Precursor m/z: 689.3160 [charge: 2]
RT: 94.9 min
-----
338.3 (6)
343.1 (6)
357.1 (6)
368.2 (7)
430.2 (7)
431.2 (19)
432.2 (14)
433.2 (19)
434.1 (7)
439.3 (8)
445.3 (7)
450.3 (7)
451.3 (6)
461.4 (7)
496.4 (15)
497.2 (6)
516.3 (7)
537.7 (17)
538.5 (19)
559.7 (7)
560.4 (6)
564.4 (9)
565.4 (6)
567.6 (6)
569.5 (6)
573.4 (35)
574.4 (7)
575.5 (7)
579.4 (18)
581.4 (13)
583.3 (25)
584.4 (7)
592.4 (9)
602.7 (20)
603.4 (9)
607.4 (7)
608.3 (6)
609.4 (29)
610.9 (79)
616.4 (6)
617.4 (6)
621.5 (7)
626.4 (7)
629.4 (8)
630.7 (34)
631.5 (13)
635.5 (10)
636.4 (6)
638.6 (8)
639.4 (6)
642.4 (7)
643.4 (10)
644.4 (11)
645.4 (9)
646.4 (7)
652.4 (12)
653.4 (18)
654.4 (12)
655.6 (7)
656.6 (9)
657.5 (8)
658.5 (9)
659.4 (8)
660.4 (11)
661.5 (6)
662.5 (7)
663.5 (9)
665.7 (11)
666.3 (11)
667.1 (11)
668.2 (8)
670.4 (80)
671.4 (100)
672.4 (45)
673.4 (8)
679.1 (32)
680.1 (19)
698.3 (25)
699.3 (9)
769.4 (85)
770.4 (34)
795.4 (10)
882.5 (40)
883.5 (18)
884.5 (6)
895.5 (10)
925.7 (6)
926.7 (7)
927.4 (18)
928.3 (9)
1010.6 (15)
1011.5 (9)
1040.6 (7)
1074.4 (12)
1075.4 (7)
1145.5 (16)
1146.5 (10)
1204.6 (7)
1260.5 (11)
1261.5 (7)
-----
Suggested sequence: YGFQIADC[+71.0371]AYR, probability 0.75
Neutral mass: 1376.617 Da
Peak annotations:
| m/z | ion |
|---|---|
| 338.3 | y2 |
| 583.3 | y4 |
| 698.3 | y5 |
| 769.4 | y6 |
| 882.5 | y7 |
| 1010.6 | y8 |
| 579.4 | y9++ |
| 368.2 | b3 |
| 496.4 | b4 |
| 609.4 | b5 |
| 795.4 | b7 |
| 1040.6 | b9 |
| 592.4 | b5-NH3 |
| 662.5 | b6-H2O |
| 581.4 | a5 |
| 652.4 | a6 |
| 497.2 | b4 M+1 |
| 584.4 | y4 M+1 |
| 699.3 | y5 M+1 |
| 770.4 | y6 M+1 |
| 883.5 | y7 M+1 |
| 1011.5 | y8 M+1 |

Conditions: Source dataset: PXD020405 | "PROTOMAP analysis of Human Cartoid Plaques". The material is from Homo sapiens. The sample: material: carotid atherosclerotic plaque tissue; clinical group: carotid atherosclerosis; method: SDS-PAGE in-gel tryptic digest, label-free LC-MS/MS; fraction: gel band 10. The proteins were cleaved with trypsin. Ions fragmented via CID. MS2 resolution: low (0.5 m/z tolerance).